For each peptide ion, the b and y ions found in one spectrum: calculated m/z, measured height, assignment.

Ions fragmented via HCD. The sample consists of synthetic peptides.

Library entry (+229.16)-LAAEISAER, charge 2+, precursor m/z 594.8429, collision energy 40
175.119[1000] [y1]
614.371[950] [b4]
343.254[580] [b1]
846.432[370] [y8]
304.162[310] [y2]
414.291[310] [b2]
485.328[310] [b3]
575.315[300] [y5]
727.455[260] [b5]
814.487[260] [b6]
885.524[170] [b7]
775.394[150] [y7]
375.199[90] [y3]
462.231[80] [y4]

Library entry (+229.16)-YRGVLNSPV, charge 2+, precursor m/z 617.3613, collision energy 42
215.139[1000] [y2]
466.779[240] [b6²⁺]
932.552[90] [b6]
302.171[70] [y3]
409.758[70] [b5²⁺]
510.295[70] [b7²⁺]
353.216[50] [b4²⁺]
393.234[50] [b1]
818.509[50] [b5]
549.335[40] [b2]
705.424[40] [b4]
558.822[30] [b8²⁺]
606.356[20] [b3]
1019.584[20] [b7]
118.086[10] [y1]

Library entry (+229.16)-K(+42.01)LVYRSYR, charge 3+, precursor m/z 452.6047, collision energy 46
400.276[1000] [b1]
175.119[400] [y1]
513.360[350] [b2]
425.214[210] [y3]
612.428[110] [b3]
200.642[80] [b1²⁺]
338.182[80] [y2]
478.769[60] [y7²⁺]
466.300[50] [b5²⁺]
422.227[30] [y6²⁺]
591.348[20] [b7²⁺]
291.161[10] [y4²⁺]
372.693[10] [y5²⁺]
775.492[10] [b4]
956.531[10] [y7]

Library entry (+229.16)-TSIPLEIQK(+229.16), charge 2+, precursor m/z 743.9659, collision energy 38
418.250[1000] [b2]
531.334[660] [b3]
956.598[580] [y6]
504.334[370] [y2]
376.276[350] [y1]
331.218[270] [b1]
617.418[220] [y3]
870.513[140] [b6]
746.461[110] [y4]
741.471[60] [b5]
983.597[50] [b7]
859.545[40] [y5]
1156.714[40] [y8]
478.803[30] [y6²⁺]
628.387[30] [b4]
1069.682[30] [y7]
1111.656[30] [b8]

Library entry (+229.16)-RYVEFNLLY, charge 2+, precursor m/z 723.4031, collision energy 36
519.782[1000] [b6²⁺]
1038.557[560] [b6]
576.324[270] [b7²⁺]
1151.641[130] [b7]
389.226[110] [b4²⁺]
777.446[90] [b4]
924.514[90] [b5]
462.761[70] [b5²⁺]
632.866[70] [b8²⁺]
182.081[60] [y1]
295.165[50] [y2]
386.271[30] [b1]
549.335[20] [b2]
648.403[20] [b3]
1264.725[10] [b8]

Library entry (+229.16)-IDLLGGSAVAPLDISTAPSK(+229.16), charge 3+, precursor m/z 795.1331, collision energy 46
560.361[1000] [y3]
458.281[650] [b2]
571.365[580] [b3]
684.449[520] [b4]
956.561[460] [b8]
376.276[450] [y1]
885.524[440] [b7]
798.492[240] [b6]
741.471[200] [b5]
463.308[190] [y2]
631.398[180] [y4]
1055.630[180] [b9]
343.254[150] [b1]
819.477[130] [y6]
732.445[90] [y5]
1126.667[70] [b10]
280.684[60] [y3²⁺]

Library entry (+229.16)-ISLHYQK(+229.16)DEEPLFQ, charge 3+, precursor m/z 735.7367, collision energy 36
147.076[1000] [y1]
851.464[660] [b10²⁺]
294.145[430] [y2]
722.422[390] [b8²⁺]
543.370[350] [b3]
786.943[320] [b9²⁺]
340.718[270] [b4²⁺]
899.991[250] [b11²⁺]
343.254[220] [b1]
956.533[220] [b12²⁺]
680.429[180] [b4]
430.286[160] [b2]
486.279[110] [b6²⁺]
504.282[110] [y4]
843.493[100] [b5]
422.250[90] [b5²⁺]
1030.067[70] [b13²⁺]
664.908[50] [b7²⁺]

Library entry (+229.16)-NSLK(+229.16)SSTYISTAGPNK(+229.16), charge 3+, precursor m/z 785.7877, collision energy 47
376.276[1000] [y1]
431.245[860] [b2]
344.213[730] [b1]
644.393[620] [y4]
587.371[510] [y3]
544.329[420] [b3]
490.319[410] [y2]
538.329[410] [b6²⁺]
588.853[410] [b7²⁺]
494.813[200] [b5²⁺]
715.430[190] [y5]
670.385[180] [b8²⁺]
451.297[150] [b4²⁺]
903.510[120] [y7]
294.189[110] [y3²⁺]
816.478[100] [y6]
901.587[100] [b4]
726.927[60] [b9²⁺]

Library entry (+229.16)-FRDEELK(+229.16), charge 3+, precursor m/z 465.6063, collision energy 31
376.276[1000] [y1]
489.360[730] [y2]
324.687[600] [b3²⁺]
618.402[570] [y3]
453.730[370] [b5²⁺]
389.208[340] [b4²⁺]
747.445[250] [y4]
267.173[130] [b2²⁺]
510.272[120] [b6²⁺]
862.472[90] [y5]
245.184[60] [y2²⁺]
648.367[60] [b3]
906.452[50] [b5]
1019.536[40] [b6]
377.239[30] [b1]
509.790[20] [y6²⁺]

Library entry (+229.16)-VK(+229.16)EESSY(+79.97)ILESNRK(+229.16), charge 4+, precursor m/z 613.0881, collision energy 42
367.230[1000] [y4²⁺]
376.276[920] [y1]
681.341[900] [b7²⁺]
559.827[750] [b6²⁺]
408.273[420] [b3²⁺]
472.794[420] [b4²⁺]
737.883[380] [b8²⁺]
329.239[320] [b1]
431.751[280] [y5²⁺]
516.310[270] [b5²⁺]
753.382[220] [y10²⁺]
692.026[210] [b13³⁺]
343.752[170] [b2²⁺]
707.705[130] [y13³⁺]
323.714[120] [y3²⁺]
1061.053[120] [y13²⁺]
794.425[110] [b9²⁺]
266.692[90] [y2²⁺]
488.293[90] [y6²⁺]
544.835[90] [y7²⁺]

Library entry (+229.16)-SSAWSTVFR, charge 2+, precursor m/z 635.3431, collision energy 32
175.119[1000] [y1]
849.430[700] [b6]
948.499[560] [b7]
1095.567[450] [b8]
953.484[360] [y8]
317.202[190] [b1]
404.234[180] [b2]
475.271[180] [b3]
661.351[170] [b4]
795.415[160] [y6]
748.383[130] [b5]
866.452[120] [y7]

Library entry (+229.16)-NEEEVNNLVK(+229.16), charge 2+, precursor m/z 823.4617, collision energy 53
344.213[1000] [b1]
473.256[890] [b2]
602.298[800] [b3]
731.341[640] [b4]
376.276[430] [y1]
475.344[130] [y2]
830.409[90] [b5]
944.452[60] [b6]
588.428[30] [y3]
1058.495[20] [b7]

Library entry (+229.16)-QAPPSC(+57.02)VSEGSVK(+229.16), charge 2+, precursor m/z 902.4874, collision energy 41
358.229[1000] [b1]
429.266[490] [b2]
376.276[340] [y1]
619.398[210] [y4]
835.472[180] [y6]
688.358[130] [y11²⁺]
475.344[100] [y2]
1375.709[100] [y11]
562.376[80] [y3]
748.440[80] [y5]
1278.656[80] [y10]
870.434[50] [b6]
526.319[40] [b3]
934.541[40] [y7]
1094.571[40] [y8]
1181.603[40] [y9]
710.403[20] [b5]
1446.746[20] [y12]

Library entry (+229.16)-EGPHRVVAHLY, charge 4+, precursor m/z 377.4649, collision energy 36
502.796[1000] [b7²⁺]
538.314[700] [b8²⁺]
403.727[610] [b5²⁺]
453.261[420] [b6²⁺]
416.234[330] [b2]
359.213[290] [b1]
182.081[220] [y1]
269.487[80] [b5³⁺]
650.346[80] [b4]
513.287[50] [b3]
295.165[40] [y2]
335.533[40] [b7³⁺]
606.844[40] [b9²⁺]
302.510[30] [b6³⁺]
325.677[30] [b4²⁺]
1004.584[30] [b7]
546.309[20] [y9²⁺]
1075.621[20] [b8]
701.398[10] [y6]